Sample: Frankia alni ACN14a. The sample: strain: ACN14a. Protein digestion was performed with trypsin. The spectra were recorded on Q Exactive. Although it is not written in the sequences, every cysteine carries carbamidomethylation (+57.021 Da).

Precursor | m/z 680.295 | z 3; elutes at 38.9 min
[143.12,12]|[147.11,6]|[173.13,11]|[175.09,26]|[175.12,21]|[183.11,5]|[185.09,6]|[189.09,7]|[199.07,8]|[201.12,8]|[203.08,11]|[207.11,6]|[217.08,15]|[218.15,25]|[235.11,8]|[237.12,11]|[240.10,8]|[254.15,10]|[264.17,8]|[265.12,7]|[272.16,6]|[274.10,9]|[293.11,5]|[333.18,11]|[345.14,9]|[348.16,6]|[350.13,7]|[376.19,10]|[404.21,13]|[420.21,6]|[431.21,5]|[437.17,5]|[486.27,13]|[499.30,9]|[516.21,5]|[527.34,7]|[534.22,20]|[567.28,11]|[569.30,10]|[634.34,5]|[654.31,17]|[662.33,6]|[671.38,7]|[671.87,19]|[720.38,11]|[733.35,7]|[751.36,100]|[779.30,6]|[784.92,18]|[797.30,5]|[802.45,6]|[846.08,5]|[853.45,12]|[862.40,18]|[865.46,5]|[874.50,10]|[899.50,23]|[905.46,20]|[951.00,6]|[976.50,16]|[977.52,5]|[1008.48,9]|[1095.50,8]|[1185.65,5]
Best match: AMSGEYTGFSEQPSYADAK
Confidence in the match: secure
Molecular formula: C88H127N21O33S
Monoisotopic mass: 2037.8626 Da
Cleavages seen: 9 of 18
Source protein: ATP synthase gamma chain (atpG, Q0RDB3)
Taxon: Frankia alni
Precursor neutral mass: 2037.863 Da
What each peak is: 147.11 y1+, 218.15 y2+, 333.18 y3+, 404.21 y4+, 567.28 y5+, 654.31 y6+, 751.36 y7+, 376.19 y7++, 1095.50 y10+, 203.08 b2+, 201.12 y2-NH3+, 733.35 y7-H2O+, 862.40 y8-NH3+, 431.21 y8-H2O++, 779.30 b8-H2O+, 175.09 a2+, 185.09 internal PS, 189.09 internal SE-CO, 199.07 internal SE-H2O, 207.11 internal FS-CO, 217.08 internal SE, 235.11 internal FS, 237.12 internal YT-CO, 265.12 internal YT, 274.10 internal SGE, 293.11 internal EY, 345.14 internal SEQ, 348.16 internal PSY, 350.13 internal GEY, 437.17 internal SGEY, 534.22 internal PSYAD